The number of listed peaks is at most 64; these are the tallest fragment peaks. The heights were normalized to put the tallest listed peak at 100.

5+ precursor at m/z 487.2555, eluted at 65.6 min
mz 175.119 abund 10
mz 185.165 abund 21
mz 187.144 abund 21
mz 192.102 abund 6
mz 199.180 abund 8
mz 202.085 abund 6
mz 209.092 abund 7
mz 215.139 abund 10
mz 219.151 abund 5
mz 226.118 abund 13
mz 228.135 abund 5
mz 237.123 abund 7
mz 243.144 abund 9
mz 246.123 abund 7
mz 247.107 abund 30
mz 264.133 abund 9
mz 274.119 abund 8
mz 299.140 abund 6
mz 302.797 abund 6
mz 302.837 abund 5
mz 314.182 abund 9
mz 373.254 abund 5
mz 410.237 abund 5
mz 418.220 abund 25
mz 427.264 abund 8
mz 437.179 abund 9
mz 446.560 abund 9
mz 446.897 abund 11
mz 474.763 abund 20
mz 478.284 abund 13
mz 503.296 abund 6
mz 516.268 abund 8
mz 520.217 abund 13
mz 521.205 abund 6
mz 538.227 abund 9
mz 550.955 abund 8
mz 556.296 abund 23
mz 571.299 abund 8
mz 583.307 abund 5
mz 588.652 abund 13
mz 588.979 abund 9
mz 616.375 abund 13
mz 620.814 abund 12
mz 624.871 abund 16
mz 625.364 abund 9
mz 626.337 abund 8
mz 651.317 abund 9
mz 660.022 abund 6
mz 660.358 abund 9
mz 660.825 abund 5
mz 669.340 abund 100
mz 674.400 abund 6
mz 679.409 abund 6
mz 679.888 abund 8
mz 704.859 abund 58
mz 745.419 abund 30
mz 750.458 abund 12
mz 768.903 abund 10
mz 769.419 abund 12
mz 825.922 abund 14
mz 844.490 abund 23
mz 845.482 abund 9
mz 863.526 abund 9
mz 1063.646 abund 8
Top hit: QYYTLLNKAPEYLHRFYGR
Estimated probability: 0.99
Not ruled out: nothing close
PTMs: none
Elemental formula: C115H166N30O29
Theoretical neutral mass: 2431.2437 Da
Matched intensity: 55%
Bonds covered: 12 of 18
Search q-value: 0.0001
Source protein: Ras GTPase-activating protein-binding protein 2 (G3bp2, P97379)
Position in protein: 18-36
Measured neutral mass: 2431.241 Da
Peaks accounted for:
175.119,y1
418.220,y6^2+
474.763,y7^2+
556.296,y8^2+
620.814,y9^2+
669.340,y10^2+
446.560,y10^3+
704.859,y11^2+
768.903,y12^2+
825.922,y13^2+
550.955,y13^3+
588.652,y14^3+
626.337,y15^3+
660.022,y16^3+
660.825,y10-17^2+
274.119,b2-18
437.179,b3-18
538.227,b4-18
651.317,b5-18
264.133,a2
187.144,int TL-28
215.139,int TL
228.135,int LN
243.144,int NK
314.182,int NKA
427.264,int LNKA
446.897,y10^3+ 13C
660.358,y16^3+ 13C

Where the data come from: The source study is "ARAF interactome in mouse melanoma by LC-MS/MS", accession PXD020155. Source organism: Mus musculus. Conditions of this sample: strain: NRAS-mutated mouse melanoma cells; material: cultured melanoma cells; medium: HAM F-12 with 10% fetal bovine serum; extract: anti-ARAF immunoprecipitation, on-bead tryptic digest. Enzymatic digestion was performed using trypsin. The peptide ions were fragmented by HCD; the mass spectrometer was Q Exactive HF-X.